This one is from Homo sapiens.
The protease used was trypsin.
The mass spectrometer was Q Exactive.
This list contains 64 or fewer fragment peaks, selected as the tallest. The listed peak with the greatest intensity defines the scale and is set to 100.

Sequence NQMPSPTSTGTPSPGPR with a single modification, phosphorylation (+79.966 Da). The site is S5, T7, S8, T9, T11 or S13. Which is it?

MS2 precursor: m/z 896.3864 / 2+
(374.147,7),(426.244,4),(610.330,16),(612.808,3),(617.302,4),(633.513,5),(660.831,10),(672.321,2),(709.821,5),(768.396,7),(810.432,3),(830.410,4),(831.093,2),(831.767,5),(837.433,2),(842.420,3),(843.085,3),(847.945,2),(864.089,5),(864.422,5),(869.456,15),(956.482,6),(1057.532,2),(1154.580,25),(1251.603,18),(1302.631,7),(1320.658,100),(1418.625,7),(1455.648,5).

The modified residue is S5: NQMPS[+79.9663]PTSTGTPSPGPR. The signal assigned to y11 at 1057.532 and y12 at 1154.580 is compatible with S5 and not with T7. S5 accounts for y10 at 956.482, y11 at 1057.532 and y12 at 1154.580, which S8 cannot do. The assignment to S5 agrees with y9 at 869.456, y10 at 956.482 and y12 at 1154.580, while the assignment to T9 does not.

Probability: 99%
Peaks accounted for:
  374.147 b3
  426.244 y4
  610.330 y6
  660.831 y14-H3PO4^2
  709.821 y14^2
  768.396 y8
  869.456 y9
  956.482 y10
  1057.532 y11
  1154.580 y12
  1320.658 y14-H3PO4
  1418.625 y14